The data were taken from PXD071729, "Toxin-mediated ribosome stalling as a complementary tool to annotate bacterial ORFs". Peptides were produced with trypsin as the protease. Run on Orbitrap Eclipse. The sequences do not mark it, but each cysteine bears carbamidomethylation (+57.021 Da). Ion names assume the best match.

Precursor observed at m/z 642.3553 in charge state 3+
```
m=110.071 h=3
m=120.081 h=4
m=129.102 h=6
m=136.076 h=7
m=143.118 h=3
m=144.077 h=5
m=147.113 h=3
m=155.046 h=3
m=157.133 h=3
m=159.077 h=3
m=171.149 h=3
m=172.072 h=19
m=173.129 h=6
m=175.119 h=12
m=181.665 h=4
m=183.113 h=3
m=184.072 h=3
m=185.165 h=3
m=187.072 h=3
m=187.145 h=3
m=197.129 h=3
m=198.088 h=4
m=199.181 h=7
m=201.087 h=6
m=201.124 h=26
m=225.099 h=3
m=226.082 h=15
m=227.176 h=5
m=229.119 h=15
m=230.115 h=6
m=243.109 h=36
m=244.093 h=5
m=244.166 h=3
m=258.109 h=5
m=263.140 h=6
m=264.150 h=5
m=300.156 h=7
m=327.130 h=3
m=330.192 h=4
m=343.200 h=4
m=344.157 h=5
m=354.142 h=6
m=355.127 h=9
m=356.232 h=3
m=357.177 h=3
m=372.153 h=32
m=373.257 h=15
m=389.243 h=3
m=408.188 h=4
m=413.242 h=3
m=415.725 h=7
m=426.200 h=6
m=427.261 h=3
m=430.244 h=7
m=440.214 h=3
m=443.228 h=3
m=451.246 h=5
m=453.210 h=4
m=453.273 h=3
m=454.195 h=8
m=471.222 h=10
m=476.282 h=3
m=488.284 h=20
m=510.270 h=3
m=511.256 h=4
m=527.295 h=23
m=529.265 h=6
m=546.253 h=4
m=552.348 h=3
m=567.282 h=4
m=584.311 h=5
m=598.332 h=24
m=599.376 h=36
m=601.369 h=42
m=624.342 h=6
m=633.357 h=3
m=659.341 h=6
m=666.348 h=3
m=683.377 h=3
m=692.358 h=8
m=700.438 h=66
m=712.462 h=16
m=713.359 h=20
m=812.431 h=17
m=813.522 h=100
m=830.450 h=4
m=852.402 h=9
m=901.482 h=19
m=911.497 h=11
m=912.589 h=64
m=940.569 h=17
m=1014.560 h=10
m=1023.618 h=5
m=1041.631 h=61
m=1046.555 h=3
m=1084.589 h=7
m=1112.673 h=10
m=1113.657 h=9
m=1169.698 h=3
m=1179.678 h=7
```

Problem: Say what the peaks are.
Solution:
m/z 136.076: imm(Y)
m/z 175.119: y1
m/z 264.150: y5++
m/z 356.232: b3
m/z 357.177: y7++
m/z 415.725: b7++
m/z 430.244: y4
m/z 451.246: b8++
m/z 453.273: b4
m/z 510.270: y5-NH3
m/z 527.295: y5
m/z 552.348: b5
m/z 598.332: y6
m/z 713.359: y7
m/z 812.431: y8
m/z 830.450: b7
m/z 901.482: b8
m/z 911.497: y9
m/z 1014.560: b9

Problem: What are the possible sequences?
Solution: NKLPVYDAIVVDAPPTGR
Estimated confidence: confident, 99%
Likely interfering peptide: NGAEVLVLDVVR, 2+, precursor 642.37. Ions: b2 172.072, b3 243.109, b4 372.153, y3 373.257, b5 471.222, y4 488.284, y5 601.369, b7 683.377, y6 700.438, y7 813.522, y8 912.589, y9 1041.631, y10 1112.673, y11 1169.698